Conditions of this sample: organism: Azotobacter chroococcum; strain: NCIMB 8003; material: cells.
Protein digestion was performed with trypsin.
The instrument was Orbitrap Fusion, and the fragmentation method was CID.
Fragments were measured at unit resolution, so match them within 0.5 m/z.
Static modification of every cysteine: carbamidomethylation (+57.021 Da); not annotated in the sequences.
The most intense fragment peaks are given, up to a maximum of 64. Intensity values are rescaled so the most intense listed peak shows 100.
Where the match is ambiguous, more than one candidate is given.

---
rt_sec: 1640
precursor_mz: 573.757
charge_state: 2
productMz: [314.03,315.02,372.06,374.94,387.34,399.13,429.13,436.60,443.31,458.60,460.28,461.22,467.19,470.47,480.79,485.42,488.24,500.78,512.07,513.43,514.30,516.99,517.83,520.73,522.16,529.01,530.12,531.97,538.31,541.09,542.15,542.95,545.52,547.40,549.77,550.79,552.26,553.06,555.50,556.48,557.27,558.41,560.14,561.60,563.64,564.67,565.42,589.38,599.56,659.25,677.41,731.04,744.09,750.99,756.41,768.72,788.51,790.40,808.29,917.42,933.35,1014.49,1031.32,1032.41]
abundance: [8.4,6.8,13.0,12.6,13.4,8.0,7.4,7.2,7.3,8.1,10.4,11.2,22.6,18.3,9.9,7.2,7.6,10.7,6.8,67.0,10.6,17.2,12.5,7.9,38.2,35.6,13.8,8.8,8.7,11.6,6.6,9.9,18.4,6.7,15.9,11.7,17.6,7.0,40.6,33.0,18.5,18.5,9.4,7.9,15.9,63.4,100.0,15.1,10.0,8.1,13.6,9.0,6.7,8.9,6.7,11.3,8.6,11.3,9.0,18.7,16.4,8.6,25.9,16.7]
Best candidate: SVQQDTEENP, 99%
Modified residues: none
Chemical formula: C45H71N13O22
Theoretical neutral mass: 1145.4837 Da
Cleavages seen: 6 of 9
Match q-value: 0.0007
Neutral mass: 1145.499 Da
Order not shown by the fragments: S1-Q4
Ions assigned:
b4	443.31
y4	488.24
b5	558.41
precursor-H2O++	564.67
y5	589.38
b6	659.25
b7	788.51
b8	917.42
b9-NH3	1014.49
b9	1031.32
b9 isotope	1032.41